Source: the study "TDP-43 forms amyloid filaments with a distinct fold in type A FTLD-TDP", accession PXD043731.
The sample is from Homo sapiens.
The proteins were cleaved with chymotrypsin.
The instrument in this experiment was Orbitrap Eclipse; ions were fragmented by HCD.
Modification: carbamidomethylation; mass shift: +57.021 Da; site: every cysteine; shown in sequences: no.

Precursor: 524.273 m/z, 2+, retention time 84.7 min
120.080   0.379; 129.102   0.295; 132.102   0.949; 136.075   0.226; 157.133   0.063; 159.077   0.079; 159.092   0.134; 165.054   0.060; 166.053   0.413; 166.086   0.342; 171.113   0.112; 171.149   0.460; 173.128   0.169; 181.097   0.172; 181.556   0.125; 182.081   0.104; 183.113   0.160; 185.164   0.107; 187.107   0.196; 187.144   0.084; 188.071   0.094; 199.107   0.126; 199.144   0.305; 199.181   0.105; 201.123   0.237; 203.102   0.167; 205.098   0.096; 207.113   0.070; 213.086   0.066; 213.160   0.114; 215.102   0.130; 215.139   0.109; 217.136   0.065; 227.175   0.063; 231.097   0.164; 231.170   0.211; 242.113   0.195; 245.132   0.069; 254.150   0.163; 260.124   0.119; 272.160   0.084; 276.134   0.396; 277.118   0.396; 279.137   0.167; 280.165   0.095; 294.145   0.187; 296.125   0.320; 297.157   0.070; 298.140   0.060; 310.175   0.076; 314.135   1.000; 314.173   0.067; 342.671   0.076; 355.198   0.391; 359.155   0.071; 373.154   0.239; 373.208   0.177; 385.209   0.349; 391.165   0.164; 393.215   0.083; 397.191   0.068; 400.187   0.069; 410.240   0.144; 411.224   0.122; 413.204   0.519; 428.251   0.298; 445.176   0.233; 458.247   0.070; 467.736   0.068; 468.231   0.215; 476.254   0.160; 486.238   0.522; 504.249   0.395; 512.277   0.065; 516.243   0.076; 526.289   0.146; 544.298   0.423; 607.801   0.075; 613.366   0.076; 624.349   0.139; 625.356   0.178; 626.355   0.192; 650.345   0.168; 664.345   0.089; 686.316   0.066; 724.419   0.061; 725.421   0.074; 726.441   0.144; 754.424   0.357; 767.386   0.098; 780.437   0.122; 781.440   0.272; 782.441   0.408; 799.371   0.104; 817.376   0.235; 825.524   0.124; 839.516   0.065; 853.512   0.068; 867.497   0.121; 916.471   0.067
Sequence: LSATMPTDVL (confidence 0.99)
Modifications: none; Elemental formula: C45H78N10O16S; Calculated monoisotopic mass: 1046.5318 Da; Share of listed intensity explained: 39%; From protein: Eukaryotic initiation factor 4A-II (EIF4A2, Q14240); Residues: 213-222; Observed mass: 1046.531 Da
Peak assignments: 132.102 (y1), 173.128 (a2), 183.113 (b2-H2O), 201.123 (b2), 213.160 (y2-H2O), 231.170 (y2), 242.113 (SAT-H2O internal), 254.150 (b3-H2O), 260.124 (SAT internal), 272.160 (b3), 296.125 (PTD-H2O internal), 314.135 (PTD internal), 355.198 (b4-H2O), 373.208 (b4), 391.165 (SATM internal), 413.204 (PTDV internal), 445.176 (MPTD internal), 476.254 (a5), 486.238 (b5-H2O), 504.249 (b5), 526.289 (y5-H2O), 544.298 (y5), 799.371 (b8-H2O), 817.376 (b8)